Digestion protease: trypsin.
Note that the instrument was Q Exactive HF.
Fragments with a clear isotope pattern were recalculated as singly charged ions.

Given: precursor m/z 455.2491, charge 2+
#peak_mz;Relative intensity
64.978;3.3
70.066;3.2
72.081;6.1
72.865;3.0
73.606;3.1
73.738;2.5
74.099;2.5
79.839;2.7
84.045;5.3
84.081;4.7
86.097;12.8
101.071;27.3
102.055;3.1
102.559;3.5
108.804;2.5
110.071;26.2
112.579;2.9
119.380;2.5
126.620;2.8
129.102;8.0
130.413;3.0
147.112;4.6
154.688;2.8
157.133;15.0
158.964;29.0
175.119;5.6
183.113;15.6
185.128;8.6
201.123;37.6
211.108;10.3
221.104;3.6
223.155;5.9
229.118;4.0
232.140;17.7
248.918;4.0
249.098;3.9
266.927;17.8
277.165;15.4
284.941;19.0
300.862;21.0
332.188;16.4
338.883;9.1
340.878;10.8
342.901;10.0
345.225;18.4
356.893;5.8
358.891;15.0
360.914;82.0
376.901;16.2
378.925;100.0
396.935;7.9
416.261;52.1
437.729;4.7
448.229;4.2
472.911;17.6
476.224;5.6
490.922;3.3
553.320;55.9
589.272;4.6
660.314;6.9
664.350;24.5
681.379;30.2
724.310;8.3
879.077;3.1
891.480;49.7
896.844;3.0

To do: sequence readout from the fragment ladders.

The 2+ precursor at m/z 455.2491 corresponds to a neutral mass of 908.484 Da.

The y-ion series, read from the C-terminus, with a start of 19.018 (water plus a proton):
y1 175.119: +156.101 = R
y2 232.140: +57.021 = G
y3 345.225: +113.085 = L/I
y4 416.261: +71.036 = A
y5 553.320: +137.059 = H
y6 681.379: +128.059 = Q
Last y ion to MH+: 228.11 = a mass that would fit D + L/I, or E + V, or M + P

The steps fix [gap 228.11]QHALGR, where a mass stands for residues that they leave open. Each L may be isoleucine.

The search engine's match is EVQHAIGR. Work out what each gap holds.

Gap 228.11 -> EV (228.111)
Calculated mass 908.483 Da; observed 908.484 Da.

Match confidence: 0.99
Annotated peaks: 72.081 is imm(V), 84.045 is imm(E-H2O), 86.097 is imm(L/I), 101.071 is imm(Q), 102.055 is a1, 110.071 is imm(H), 175.119 is y1, 201.123 is a2, 211.108 is b2-H2O, 229.118 is b2, 232.140 is y2, 277.165 is y5++, 345.225 is y3, 416.261 is y4, 476.224 is b4-H2O, 553.320 is y5, 664.350 is y6-NH3, 681.379 is y6